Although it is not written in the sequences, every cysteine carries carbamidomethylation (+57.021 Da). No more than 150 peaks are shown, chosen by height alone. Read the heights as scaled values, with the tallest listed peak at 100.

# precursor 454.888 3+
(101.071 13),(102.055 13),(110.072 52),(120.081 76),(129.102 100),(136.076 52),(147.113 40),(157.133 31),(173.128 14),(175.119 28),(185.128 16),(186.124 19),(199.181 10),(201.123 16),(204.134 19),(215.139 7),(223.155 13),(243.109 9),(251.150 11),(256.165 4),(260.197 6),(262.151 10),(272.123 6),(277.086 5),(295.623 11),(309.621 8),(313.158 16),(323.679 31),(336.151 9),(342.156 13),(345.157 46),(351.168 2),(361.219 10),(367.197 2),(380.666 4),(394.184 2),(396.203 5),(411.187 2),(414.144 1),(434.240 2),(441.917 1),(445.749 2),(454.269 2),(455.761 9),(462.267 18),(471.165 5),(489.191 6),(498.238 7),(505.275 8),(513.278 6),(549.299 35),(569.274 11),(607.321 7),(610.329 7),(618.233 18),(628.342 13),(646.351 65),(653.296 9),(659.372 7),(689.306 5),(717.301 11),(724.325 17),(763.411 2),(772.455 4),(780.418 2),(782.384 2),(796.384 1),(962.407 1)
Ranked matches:
1. FGHM[Oxidation]EVPSTVSR, probability 0.99
PTMs: oxidation on M4 | Calculated mass: 1361.6398 Da | Matched intensity: 41% | Backbone bonds with an ion: 9 of 11 | Order not shown by the fragments: F1-H3
Interpreted peaks: 120.081 (imm. F); 646.351 (y6); 110.072 (imm. H); 549.299 (y5); 323.679 (y6 2+); 175.119 (y1); 618.233 (b5); 462.267 (y4); 102.055 (imm. E); 342.156 (b3); 628.342 (y6-H2O); 717.301 (b6); 262.151 (y2); 361.219 (y3); 309.621 (b5 2+); 489.191 (b4); 689.306 (a6); 471.165 (internal GHM[Oxidation]E); 414.144 (internal HM[Oxidation]E)

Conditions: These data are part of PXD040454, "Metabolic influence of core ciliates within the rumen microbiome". The sample material stems from Capra hircus. Recorded for this sample: material: rumen fluid. Proteolytic enzyme: trypsin. The instrument was Q Exactive HF.